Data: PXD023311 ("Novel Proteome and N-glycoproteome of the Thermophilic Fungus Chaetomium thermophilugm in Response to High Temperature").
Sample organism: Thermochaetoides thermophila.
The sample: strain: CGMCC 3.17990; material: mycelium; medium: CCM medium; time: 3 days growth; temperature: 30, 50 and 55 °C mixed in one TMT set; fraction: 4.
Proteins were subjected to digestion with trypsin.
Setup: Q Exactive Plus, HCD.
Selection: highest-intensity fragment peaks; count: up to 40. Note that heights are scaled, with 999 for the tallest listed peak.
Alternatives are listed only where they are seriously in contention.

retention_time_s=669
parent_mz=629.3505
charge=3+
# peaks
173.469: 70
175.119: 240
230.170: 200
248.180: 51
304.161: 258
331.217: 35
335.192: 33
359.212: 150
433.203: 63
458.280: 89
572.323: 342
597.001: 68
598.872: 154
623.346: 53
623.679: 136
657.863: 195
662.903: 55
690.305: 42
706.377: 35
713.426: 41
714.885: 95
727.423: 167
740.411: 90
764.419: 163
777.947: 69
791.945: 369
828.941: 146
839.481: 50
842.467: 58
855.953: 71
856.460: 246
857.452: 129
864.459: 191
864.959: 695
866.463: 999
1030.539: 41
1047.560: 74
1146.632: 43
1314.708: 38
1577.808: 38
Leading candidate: (tmt)-EVNPAVK(tmt)QEEER (0.99)
Calculated monoisotopic mass: 1885.0311 Da | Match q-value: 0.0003 | From protein: Septin-like protein (CTHT_0032480, G0S572) | Taxon: Chaetomium thermophilum | Observed mass: 1885.030 Da
Peak annotations: 175.119 is y1; 230.170 is cleaved tag; 304.161 is y2; 331.217 is a1; 359.212 is b1; 433.203 is y3; 458.280 is b2; 572.323 is b3; 598.872 is b7²⁺; 623.346 is prec-H2O³⁺; 623.679 is prec-NH3³⁺; 657.863 is y9²⁺; 662.903 is b8²⁺; 690.305 is y5; 706.377 is y10-NH3²⁺; 714.885 is y10²⁺; 727.423 is b9²⁺; 740.411 is b5; 764.419 is y11²⁺; 791.945 is b10²⁺; 839.481 is b6; 856.460 is b11²⁺; 1030.539 is y6-NH3; 1047.560 is y6; 1146.632 is y7; 1314.708 is y9